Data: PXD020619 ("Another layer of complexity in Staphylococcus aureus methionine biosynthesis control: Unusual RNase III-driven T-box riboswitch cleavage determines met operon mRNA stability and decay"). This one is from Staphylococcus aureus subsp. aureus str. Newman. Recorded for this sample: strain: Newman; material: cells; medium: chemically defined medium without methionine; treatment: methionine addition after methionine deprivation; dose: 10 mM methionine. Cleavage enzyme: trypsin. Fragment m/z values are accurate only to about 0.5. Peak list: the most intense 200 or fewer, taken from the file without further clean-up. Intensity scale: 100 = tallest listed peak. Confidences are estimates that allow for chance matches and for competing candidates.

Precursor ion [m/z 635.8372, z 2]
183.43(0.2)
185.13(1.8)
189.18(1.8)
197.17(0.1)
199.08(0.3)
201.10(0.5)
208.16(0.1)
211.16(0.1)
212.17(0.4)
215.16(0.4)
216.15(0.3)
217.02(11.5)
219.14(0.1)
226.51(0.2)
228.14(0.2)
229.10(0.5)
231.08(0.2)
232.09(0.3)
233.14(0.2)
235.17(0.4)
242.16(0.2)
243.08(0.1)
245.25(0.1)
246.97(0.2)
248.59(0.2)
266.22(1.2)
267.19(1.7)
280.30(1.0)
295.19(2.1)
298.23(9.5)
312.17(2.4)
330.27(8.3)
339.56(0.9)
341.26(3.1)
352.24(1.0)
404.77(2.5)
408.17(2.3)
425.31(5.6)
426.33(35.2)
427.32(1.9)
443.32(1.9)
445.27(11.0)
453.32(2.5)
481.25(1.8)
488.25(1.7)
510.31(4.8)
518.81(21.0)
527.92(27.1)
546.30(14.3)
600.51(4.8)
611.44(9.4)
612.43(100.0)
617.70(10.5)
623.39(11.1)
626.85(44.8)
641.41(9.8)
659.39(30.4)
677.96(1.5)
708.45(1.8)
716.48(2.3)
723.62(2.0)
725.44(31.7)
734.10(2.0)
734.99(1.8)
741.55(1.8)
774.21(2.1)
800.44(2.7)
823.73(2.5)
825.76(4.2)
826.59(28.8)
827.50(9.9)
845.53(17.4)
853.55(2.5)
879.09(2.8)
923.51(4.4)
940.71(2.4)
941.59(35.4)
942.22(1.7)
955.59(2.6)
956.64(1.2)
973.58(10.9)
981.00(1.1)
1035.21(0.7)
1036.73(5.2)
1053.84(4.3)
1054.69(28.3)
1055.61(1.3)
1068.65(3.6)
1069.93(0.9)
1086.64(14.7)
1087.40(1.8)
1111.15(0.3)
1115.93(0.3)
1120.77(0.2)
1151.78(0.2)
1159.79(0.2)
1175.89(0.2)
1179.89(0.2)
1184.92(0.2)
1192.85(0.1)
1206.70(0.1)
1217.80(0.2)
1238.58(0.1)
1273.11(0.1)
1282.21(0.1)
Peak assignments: 298.23 y2, 426.33 y3, 612.43 y4, 725.44 y5, 826.59 y6, 941.59 y7, 1054.69 y8, 527.92 y8++, 217.02 b2, 330.27 b3, 445.27 b4, 546.30 b5, 659.39 b6, 845.53 b7, 973.58 b8, 1086.64 b9, 404.77 y6-H2O++, 923.51 y7-H2O, 1036.73 y8-H2O, 518.81 y8-H2O++, 312.17 b3-H2O, 641.41 b6-H2O, 955.59 b8-H2O, 1068.65 b9-H2O, 626.85 prec-H2O++, 956.64 b8-H2O isotope, 1055.61 y8 isotope
Putative peptide: SELDTLWQLR(+10)
Confidence: almost certain
Chemical formula: C50[13C]6H89N11[15N]4O18 | Monoisotopic mass: 1269.6593 Da | Error: +0.5 ppm | Cleavages seen: 8 of 9 | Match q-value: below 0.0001 | Protein: Transcription termination factor Rho (rho, A0A0H3KHZ8) | Measured neutral mass: 1269.660 Da | Stretches of unproven order: S1-E2